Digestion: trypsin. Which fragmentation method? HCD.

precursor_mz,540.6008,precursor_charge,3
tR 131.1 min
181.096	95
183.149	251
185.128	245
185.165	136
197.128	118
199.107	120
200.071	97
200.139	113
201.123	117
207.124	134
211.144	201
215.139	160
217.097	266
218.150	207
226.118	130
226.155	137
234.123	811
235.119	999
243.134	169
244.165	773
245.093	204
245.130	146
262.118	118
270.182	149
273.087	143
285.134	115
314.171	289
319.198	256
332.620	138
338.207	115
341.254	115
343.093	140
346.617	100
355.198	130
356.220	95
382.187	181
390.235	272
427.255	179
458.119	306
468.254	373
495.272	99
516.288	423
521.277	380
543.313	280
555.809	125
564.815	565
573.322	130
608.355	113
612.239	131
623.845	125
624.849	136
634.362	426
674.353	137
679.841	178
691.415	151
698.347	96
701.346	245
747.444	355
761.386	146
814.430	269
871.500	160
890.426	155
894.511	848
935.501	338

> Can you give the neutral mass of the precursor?
Taking the proton mass 1.00728 off the m/z and then multiplying by 3 gives 1618.781 Da.

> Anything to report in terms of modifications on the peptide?
No, nothing to report.

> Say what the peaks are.
ion	m/z
y_2	218.150
y_3	319.198
y_4	390.235
y_5	521.277
y_6	634.362
y_7	747.444
y_8	894.511
y_9^2	516.288
y_10^2	564.815
y_12^2	679.841
b_2	262.118
y_2-H2O	200.139
y_2-NH3	201.123
y_10-H2O^2	555.809
b_2-NH3	245.093
a_2	234.123
int(PHF)	382.187
int(PHFI)	495.272
int(PHFII)	608.355

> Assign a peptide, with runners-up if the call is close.
NFDDPHFIIMATAK
Match confidence: near certain, 99%
Another precursor seems to contribute: VKLPFM[Oxidation]ESMGLEPK (3+, m/z 541.29): y_2 244.165, b_3 341.254, y_5 543.313, y_6 674.353, y_7 761.386, y_8 890.426